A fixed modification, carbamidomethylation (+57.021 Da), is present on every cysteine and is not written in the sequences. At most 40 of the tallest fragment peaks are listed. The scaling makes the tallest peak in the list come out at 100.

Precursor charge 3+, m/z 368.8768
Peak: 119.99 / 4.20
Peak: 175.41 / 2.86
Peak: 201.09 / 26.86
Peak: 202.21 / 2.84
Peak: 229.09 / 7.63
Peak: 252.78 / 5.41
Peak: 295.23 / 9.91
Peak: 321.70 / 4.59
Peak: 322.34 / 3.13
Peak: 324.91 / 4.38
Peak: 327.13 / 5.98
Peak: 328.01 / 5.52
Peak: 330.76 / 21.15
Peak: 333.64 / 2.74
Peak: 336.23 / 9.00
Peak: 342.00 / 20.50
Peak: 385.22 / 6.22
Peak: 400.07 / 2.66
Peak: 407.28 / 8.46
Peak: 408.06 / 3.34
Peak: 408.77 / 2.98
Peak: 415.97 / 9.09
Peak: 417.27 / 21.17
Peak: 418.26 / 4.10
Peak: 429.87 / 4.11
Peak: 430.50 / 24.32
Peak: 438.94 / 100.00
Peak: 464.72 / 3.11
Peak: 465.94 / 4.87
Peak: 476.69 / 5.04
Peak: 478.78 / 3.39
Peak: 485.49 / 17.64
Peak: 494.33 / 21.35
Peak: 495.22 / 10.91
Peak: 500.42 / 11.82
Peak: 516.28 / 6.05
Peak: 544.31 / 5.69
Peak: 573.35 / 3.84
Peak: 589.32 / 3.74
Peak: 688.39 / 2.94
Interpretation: DLRFGVKNGV
Est. probability: 99%
Alternatives: n/a
Mods: none
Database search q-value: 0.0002
Source protein: Pyruvate kinase (pyk1, Q10208)
Observed mass: 1103.609 Da
Residues the ladder does not order: none
Ions assigned: y(4) at 417.27; y(5) +V at 516.28; y(6) +G at 573.35; y(8) 2+ +RF at 438.94; y(9) 3+ +L at 330.76; b(2) +DL at 229.09; b(3) +R at 385.22; b(5) +FG at 589.32; b(5) 2+ at 295.23; b(6) +V at 688.39; b(7) 2+ +K at 408.77; b(8) 2+ +N at 465.94; b(9) 2+ +G at 494.33; b(9)-H2O 2+ at 485.49; a(2) at 201.09; imm(F) at 119.99; y(4) isotope at 418.26

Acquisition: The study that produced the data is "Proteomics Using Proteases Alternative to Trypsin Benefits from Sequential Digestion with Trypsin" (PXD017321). The sample is from Schizosaccharomyces pombe OY26. Sample details: strain: oy26; material: whole cell lysate; extract: in-gel digest with AspN. Digestion was done with Asp-N. Fragment spectra were generated by CID and measured on LTQ Orbitrap Elite. MS2 resolution: low (0.5 m/z tolerance).